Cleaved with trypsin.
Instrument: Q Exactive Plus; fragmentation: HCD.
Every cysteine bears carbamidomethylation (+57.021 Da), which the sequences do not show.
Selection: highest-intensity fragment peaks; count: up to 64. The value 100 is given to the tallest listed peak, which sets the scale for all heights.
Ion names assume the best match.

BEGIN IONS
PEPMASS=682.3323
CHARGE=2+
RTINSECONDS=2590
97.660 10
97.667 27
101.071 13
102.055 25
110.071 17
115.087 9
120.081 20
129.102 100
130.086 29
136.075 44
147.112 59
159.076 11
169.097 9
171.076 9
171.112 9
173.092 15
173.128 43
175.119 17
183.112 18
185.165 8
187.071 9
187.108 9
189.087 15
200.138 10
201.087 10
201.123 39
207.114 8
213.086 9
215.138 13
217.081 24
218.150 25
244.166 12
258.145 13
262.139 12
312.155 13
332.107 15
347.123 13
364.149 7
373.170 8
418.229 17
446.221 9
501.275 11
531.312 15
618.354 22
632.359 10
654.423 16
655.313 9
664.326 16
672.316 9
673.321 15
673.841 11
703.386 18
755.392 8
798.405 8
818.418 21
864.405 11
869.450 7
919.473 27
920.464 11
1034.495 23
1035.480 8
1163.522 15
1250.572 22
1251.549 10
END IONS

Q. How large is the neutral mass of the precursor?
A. Evaluating 2 × (m/z − 1.00728) gives 1362.650 Da.

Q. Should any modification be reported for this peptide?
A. Yes, namely deamidation on Q11.

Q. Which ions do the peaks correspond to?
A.
immonium E 102.055
y1-H2O 129.102
y1-NH3 130.086
y1 147.112
a2 173.128
b2-H2O 183.112
y2-H2O 200.138
b2 201.123
y2 218.150
b3-H2O 312.155
int(SED) 332.107
y4 418.229
y5 531.312
y6 632.359
parent-H2O²⁺ 673.321
y7 703.386
y8 818.418
y9 919.473
y10 1034.495
y12 1250.572

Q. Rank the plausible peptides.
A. ISEDTDATLAQ(+0.98)AK (firm)

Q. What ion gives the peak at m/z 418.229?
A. Peak m/z 418.229 -> y4: the last 4 residues (AQAK), charge 1+.